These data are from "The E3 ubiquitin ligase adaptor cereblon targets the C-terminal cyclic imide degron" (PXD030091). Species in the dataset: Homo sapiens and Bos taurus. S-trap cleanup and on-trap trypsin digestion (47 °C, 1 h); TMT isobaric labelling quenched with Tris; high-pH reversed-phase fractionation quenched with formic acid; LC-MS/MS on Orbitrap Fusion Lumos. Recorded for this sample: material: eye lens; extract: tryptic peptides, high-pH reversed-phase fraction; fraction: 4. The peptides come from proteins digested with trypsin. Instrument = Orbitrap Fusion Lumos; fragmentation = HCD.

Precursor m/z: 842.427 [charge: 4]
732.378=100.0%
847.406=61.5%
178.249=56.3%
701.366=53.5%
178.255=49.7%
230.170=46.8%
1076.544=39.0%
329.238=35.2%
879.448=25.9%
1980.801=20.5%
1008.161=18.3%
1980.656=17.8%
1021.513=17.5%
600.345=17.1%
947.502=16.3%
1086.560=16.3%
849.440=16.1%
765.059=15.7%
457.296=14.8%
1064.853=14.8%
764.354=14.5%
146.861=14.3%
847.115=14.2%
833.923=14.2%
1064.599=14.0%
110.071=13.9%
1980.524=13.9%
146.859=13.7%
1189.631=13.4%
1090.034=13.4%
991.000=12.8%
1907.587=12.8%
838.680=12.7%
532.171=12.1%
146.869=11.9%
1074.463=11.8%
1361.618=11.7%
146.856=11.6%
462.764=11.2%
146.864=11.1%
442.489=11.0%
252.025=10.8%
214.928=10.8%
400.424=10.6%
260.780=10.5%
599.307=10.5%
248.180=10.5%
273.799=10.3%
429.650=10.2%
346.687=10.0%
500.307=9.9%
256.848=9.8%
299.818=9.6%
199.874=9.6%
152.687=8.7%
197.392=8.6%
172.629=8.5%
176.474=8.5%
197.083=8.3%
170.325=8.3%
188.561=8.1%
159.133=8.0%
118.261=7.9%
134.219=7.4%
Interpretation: [+229.1629]-VQEDFVEIHGK[+229.1629]HNERQDDHGYISR (90%)
PTMs: a TMT 6/10/11-plex tag on the N-terminus and a TMT 6/10/11-plex tag on K11 | Molecular formula: C140[13C]8H226N42[15N]2O46 | Calculated mass: 3365.6907 Da | Matched intensity: 35% | Bond coverage: 8 of 23 | Protein's organism: Bos taurus | Observed mass: 3365.679 Da
Annotated peaks:
- y6, 732.378
- y7, 847.406
- b1, 329.238
- b2, 457.296
- b4, 701.366
- b6, 947.502
- b7, 1076.544
- b8, 1189.631
- immonium H, 110.071
- cleaved tag, 230.170